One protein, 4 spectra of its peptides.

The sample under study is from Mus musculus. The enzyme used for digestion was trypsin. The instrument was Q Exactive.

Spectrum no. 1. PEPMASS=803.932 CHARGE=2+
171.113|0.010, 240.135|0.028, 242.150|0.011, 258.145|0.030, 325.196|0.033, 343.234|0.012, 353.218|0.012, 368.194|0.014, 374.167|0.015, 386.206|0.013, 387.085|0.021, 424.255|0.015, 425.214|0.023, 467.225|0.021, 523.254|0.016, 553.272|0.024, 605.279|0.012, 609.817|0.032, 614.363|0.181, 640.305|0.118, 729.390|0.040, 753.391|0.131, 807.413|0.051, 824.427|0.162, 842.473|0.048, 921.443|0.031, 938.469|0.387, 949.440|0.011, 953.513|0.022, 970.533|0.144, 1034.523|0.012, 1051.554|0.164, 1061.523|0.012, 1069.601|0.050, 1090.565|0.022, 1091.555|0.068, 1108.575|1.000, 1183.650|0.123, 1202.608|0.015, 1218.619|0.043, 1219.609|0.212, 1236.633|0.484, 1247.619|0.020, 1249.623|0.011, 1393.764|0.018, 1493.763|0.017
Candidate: LGSLQGLNALSQYSR (confident)
Fragment ions: 425.214 is y3, 553.272 is y4, 640.305 is y5, 753.391 is y6, 824.427 is y7, 938.469 is y8, 1051.554 is y9, 1108.575 is y10, 1236.633 is y11, 1493.763 is y14, 171.113 is b2, 258.145 is b3, 921.443 is y8-NH3, 1034.523 is y9-NH3, 1090.565 is y10-H2O, 1091.555 is y10-NH3, 1218.619 is y11-H2O, 1219.609 is y11-NH3, 609.817 is y11-H2O(2+), 240.135 is b3-H2O, 353.218 is b4-H2O, 242.150 is internal LQ, 386.206 is internal GSLQ

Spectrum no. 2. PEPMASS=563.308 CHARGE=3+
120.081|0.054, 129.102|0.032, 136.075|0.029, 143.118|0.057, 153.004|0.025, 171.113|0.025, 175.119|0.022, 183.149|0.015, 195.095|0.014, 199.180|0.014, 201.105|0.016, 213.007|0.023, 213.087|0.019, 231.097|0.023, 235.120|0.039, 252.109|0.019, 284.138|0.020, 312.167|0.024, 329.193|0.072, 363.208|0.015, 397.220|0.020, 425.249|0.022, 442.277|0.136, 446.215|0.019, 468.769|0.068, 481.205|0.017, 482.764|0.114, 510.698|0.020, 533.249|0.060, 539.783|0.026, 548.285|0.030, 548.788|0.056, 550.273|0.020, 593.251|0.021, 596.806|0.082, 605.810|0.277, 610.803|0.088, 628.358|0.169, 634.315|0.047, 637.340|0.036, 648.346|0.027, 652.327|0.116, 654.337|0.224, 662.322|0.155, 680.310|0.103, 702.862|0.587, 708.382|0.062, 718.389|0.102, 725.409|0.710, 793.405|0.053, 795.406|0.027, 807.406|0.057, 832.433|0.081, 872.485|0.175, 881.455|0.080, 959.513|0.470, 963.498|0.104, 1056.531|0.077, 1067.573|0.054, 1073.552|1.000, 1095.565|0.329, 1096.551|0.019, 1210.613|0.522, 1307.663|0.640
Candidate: GLLPPHNSFPWIGPR (confident)
Fragment ions: 175.119 is y1, 329.193 is y3, 442.277 is y4, 628.358 is y5, 725.409 is y6, 363.208 is y6(2+), 872.485 is y7, 959.513 is y8, 1073.552 is y9, 1210.613 is y10, 605.810 is y10(2+), 1307.663 is y11, 654.337 is y11(2+), 702.862 is y12(2+), 171.113 is b2, 963.498 is b9, 312.167 is y3-NH3, 425.249 is y4-NH3, 708.382 is y6-NH3, 1056.531 is y9-NH3, 596.806 is y10-H2O(2+), 143.118 is a2, 235.120 is internal PH, 252.109 is internal HN, 284.138 is internal PW, 446.215 is internal PPHN, 533.249 is internal PPHNS, 680.310 is internal PPHNSF, 120.081 is imm F

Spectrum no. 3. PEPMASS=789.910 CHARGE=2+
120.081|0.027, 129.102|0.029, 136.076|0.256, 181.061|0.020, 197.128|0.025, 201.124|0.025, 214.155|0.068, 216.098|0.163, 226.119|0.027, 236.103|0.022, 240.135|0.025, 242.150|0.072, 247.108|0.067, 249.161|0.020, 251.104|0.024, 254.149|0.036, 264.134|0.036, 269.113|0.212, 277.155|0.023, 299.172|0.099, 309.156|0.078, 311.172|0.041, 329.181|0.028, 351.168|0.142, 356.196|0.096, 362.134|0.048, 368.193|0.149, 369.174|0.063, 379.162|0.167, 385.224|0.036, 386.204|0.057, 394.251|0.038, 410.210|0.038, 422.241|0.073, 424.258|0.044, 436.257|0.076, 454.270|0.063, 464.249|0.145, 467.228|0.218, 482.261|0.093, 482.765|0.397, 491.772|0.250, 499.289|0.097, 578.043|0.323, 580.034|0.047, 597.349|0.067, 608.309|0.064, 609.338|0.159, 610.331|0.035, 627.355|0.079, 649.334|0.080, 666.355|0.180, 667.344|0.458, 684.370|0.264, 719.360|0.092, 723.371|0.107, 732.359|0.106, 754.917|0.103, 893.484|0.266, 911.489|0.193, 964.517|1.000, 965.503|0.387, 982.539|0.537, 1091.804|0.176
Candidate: QLGSLQGLNALSQYS (confident)
Fragment ions: 269.113 is y2, 242.150 is b2, 299.172 is b3, 386.204 is b4, 499.289 is b5, 627.355 is b6, 684.370 is b7, 911.489 is b9, 982.539 is b10, 251.104 is y2-H2O, 379.162 is y3-H2O, 368.193 is b4-H2O, 369.174 is b4-NH3, 482.261 is b5-NH3, 609.338 is b6-H2O, 666.355 is b7-H2O, 667.344 is b7-NH3, 893.484 is b9-H2O, 964.517 is b10-H2O, 965.503 is b10-NH3, 214.155 is a2, 201.124 is internal SL, 216.098 is internal SQ, 311.172 is internal SLQ-H2O, 329.181 is internal SLQ, 356.196 is internal GLNA, 136.076 is imm Y

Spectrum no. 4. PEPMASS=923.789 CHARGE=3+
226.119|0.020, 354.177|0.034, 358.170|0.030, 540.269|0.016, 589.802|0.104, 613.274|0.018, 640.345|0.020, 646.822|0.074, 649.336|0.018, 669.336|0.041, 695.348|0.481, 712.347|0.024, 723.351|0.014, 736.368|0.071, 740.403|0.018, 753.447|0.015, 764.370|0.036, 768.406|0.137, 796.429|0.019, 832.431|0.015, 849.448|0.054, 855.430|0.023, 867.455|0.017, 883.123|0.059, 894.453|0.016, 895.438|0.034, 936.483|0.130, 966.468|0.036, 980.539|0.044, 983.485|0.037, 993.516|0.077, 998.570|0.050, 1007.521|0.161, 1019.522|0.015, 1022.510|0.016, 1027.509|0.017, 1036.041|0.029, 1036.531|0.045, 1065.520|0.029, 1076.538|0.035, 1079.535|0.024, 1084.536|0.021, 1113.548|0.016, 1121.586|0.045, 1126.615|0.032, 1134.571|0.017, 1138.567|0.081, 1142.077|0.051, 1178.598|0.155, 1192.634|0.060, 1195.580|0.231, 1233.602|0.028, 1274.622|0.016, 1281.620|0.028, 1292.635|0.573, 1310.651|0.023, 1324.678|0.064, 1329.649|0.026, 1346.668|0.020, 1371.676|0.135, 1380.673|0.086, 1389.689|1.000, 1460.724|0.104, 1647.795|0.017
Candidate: VPAFPQQPGAQGMAPPGMASLSLETMR (confident)
Fragment ions: 649.336 is y5, 736.368 is y6, 849.448 is y7, 936.483 is y8, 1007.521 is y9, 1138.567 is y10, 1195.580 is y11, 1292.635 is y12, 646.822 is y12(2+), 1389.689 is y13, 695.348 is y13(2+), 1460.724 is y14, 1065.520 is y21(2+), 640.345 is b6, 768.406 is b7, 993.516 is b10, 1178.598 is b12, 1380.673 is b14, 832.431 is y7-NH3, 1274.622 is y12-H2O, 1371.676 is y13-H2O, 226.119 is internal PQ, 354.177 is internal PQQ, 669.336 is internal PAFPQQ

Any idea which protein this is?
Ameloblastin (Ambn, O55189).

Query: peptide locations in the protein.
VPAFPQQPGAQGMAPPGMASLSLETMR (27-53), QLGSLQGLNALSQYS (54-68), LGSLQGLNALSQYSR (55-69), GLLPPHNSFPWIGPR (83-97).

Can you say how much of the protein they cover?
58 of 407 amino acid residues (14%).